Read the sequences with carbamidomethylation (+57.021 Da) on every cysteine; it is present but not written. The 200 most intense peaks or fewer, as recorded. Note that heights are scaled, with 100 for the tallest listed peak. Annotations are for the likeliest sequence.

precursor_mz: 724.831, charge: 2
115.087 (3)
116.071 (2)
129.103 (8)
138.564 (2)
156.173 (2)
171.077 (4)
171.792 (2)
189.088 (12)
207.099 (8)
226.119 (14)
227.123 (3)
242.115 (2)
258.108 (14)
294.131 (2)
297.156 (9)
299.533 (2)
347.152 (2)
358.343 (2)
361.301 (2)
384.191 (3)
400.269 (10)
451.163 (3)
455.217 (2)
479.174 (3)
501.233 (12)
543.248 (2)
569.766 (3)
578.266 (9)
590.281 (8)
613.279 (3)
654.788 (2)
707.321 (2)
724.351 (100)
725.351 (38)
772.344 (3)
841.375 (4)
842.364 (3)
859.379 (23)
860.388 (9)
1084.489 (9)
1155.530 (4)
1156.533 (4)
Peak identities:
207.099: y_2 +TS
294.131: y_3 +S
590.281: y_6 +PQA
501.233: b_4
772.344: b_7 +PSS
859.379: b_8 +S
1084.489: b_10 +PQ
1155.530: b_11 +A
578.266: b_11 2+
189.088: y_2-H2O
347.152: y_4-H2O
841.375: b_8-H2O
842.364: b_8-NH3
569.766: b_11-NH3 2+
613.279: b_12-NH3 2+
226.119: int PQ
258.108: int QE
297.156: int PQA
384.191: int SPQA
227.123: int PQ isotope
860.388: b_8 isotope
1156.533: b_11 isotope
Assignment: KQEDPSSSPQASTS, high, 90%
Chemical formula: C57H93N17O27; Monoisotopic mass: 1447.6427 Da; Intensity explained: 45%; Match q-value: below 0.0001; Protein: Thiamine transporter 1 (Slc19a2, Q9EQN9); Location: 485-498; Organism: Mus musculus; Neutral mass: 1447.647 Da; Order not fixed by the main ion series: K1-D4, P5-S7, P9-Q10, T13-S14

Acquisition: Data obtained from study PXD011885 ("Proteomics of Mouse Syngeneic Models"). The sample was obtained from Mus musculus. Lysis in 100 mM sodium carbonate; 20,000 g pellet as membrane fraction solubilised in RIPA; FASP digestion with trypsin/LysC; nano-LC C18 EASY-Spray column on Q Exactive, label-free (LFQ). The sample: strain: LLCsr; tumor type: lung cancer; extract: membrane-enriched fraction. The protein sample was treated with trypsin for digestion. Note that the data were acquired on Q Exactive with HCD fragmentation.